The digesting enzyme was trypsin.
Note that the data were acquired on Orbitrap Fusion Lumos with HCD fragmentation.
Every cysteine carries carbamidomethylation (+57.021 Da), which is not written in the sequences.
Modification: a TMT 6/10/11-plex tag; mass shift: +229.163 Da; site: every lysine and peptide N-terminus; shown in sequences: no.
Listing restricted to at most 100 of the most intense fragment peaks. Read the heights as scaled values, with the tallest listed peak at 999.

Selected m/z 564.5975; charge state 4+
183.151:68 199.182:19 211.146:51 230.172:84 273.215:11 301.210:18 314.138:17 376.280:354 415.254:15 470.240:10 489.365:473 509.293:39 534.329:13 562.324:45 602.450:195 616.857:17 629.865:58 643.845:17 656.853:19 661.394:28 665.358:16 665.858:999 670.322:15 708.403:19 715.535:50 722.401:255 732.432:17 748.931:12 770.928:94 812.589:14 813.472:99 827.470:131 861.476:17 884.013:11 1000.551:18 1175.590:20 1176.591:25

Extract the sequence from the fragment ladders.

Given a precursor m/z of 564.5975 and a charge of 4+, the neutral mass equals 2254.361 Da.

y ladder, starting at 19.018 for water plus a proton, read from the C-terminus:
y1 376.280: +357.262 = K(+229.16)
y2 489.365: +113.085 = L/I
y3 602.450: +113.085 = L/I
y4 715.535: +113.085 = L/I
y5 812.589: +97.054 = P
Delta mass, final y ion to intact peptide (MH+): 1442.78 = a gap, not read here

The b ladder begins at 1.007 (a proton) and is read from the N-terminus:
b1 301.210: +300.203 = A with the terminal +229.16
b ion 415.254: +114.044 = possibly N, or G + G
b ion 562.324: +147.070 = F
b ion 661.394: +99.070 = V
b ion 732.432: +71.038 = A
b ion 861.476: +129.044 = E

The complement of y 812.589 lies 582.31 from b 861.476: a gap, not read here

Combined: A<114.044>FVAE<582.31>PLLLK. These steps give only the mass of each gap. I and L are not distinguished.

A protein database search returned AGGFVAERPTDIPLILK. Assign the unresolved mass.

114.044: GG, 114.043 by calculation
582.31: RPTDI, 582.313 by calculation
Peptide mass: 2254.345 Da (calculated).

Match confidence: 0.99
Marked peaks: 376.28: y(1), 489.37: y(2), 602.45: y(3), 715.54: y(4), 812.59: y(5), 301.21: b(1), 415.25: b(3), 562.32: b(4), 661.39: b(5), 732.43: b(6), 861.48: b(7), 509.29: b(8)++, 665.86: b(11)++, 722.40: b(12)++, 770.93: b(13)++, 827.47: b(14)++, 884.01: b(15)++, 1000.55: b(8)-NH3, 656.85: b(11)-H2O++, 273.22: a(1), 534.33: a(4), 183.15: internal IP-CO, 211.15: internal IP, 314.14: internal PTD, 470.24: internal RPTD, 230.17: cleaved tag